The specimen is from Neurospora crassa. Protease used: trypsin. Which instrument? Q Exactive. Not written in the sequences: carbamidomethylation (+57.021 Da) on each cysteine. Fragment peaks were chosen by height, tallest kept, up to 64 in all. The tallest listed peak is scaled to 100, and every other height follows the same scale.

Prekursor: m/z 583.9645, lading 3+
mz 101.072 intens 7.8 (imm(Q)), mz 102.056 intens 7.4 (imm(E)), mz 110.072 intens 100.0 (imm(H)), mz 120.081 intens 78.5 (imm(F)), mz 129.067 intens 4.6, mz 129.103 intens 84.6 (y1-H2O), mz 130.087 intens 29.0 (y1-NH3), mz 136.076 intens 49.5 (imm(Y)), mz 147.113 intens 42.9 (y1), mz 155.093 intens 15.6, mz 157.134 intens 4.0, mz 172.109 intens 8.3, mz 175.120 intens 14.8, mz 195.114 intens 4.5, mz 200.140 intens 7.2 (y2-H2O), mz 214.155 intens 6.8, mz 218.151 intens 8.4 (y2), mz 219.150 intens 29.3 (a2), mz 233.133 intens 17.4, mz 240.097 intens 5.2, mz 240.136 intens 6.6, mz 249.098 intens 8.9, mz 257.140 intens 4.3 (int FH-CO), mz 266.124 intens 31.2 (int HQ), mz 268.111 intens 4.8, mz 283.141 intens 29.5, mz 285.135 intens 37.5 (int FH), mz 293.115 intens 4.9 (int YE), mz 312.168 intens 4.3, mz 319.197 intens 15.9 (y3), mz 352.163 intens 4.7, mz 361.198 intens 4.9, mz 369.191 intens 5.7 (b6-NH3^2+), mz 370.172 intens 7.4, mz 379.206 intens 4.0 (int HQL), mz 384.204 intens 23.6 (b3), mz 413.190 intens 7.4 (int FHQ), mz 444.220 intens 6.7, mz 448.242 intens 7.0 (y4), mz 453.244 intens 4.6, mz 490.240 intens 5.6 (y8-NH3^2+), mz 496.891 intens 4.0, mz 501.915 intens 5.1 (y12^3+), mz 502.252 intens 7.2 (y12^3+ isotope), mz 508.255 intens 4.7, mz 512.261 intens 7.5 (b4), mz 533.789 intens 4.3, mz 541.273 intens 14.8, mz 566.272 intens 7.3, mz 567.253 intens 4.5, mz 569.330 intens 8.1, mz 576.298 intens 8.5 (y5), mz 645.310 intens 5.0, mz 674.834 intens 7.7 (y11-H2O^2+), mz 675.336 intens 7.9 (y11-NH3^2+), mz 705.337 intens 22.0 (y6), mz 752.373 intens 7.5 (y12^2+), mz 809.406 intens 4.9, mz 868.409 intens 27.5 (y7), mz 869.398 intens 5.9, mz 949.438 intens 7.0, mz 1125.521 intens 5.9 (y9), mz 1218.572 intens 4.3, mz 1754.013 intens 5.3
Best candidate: VFHQLEKYEQETAK
Reliability: firm, 99%
Modified residues: none
Precursor error: -1.0 ppm
Matched intensity: 74%
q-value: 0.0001
Protein: Eukaryotic translation initiation factor 3 subunit E (int-6, Q7S519)
Protein positions: 96-109
Protein's organism: Neurospora crassa
Stretches of unproven order: V1-F2, E6-K7